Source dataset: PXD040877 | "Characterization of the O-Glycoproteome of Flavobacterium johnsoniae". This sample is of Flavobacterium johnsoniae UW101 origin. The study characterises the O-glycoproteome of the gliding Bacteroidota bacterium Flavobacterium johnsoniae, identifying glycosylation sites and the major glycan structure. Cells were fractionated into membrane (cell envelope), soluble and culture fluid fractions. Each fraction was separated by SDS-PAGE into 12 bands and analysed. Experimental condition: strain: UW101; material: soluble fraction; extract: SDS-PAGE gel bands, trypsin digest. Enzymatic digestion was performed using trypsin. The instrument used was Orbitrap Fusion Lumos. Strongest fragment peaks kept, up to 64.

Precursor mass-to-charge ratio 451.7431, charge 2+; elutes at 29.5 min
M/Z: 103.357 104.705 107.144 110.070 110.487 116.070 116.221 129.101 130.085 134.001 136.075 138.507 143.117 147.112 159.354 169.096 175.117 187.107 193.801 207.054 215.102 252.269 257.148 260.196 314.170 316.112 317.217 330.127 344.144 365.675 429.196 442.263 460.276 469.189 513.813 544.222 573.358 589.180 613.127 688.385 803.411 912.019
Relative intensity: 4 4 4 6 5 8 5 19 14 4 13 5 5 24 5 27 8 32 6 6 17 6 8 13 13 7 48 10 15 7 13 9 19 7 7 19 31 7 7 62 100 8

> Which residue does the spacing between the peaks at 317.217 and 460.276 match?
Gap of 143.059 observed, consistent with residue mass 143.058 for glutamate (E) with methylation.

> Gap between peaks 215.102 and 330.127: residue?
The observed gap, 115.025, agrees with the residue mass of aspartate (D), 115.027.

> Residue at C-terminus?
Lysine (K)

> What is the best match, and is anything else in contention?
VDDLE(me)GLK - 0.90

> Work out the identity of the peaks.
147.112 is y1, 260.196 is y2, 317.217 is y3, 460.276 is y4, 573.358 is y5, 688.385 is y6, 803.411 is y7, 215.102 is b2, 330.127 is b3, 129.101 is y1-18, 130.085 is y1-17, 442.263 is y4-18, 187.107 is a2, 257.148 is internal LE(me), 314.170 is internal LE(me)G, 344.144 is internal DDL, 429.196 is internal DLE(me)G

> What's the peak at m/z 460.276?
At m/z 460.276: y4, corresponding to the last 4 residues (EGLK), charge 1+.

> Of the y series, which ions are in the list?
y1, y2, y3, y4, y5, y6 and y7.

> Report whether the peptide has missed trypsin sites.
It has none.

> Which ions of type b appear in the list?
b2 and b3.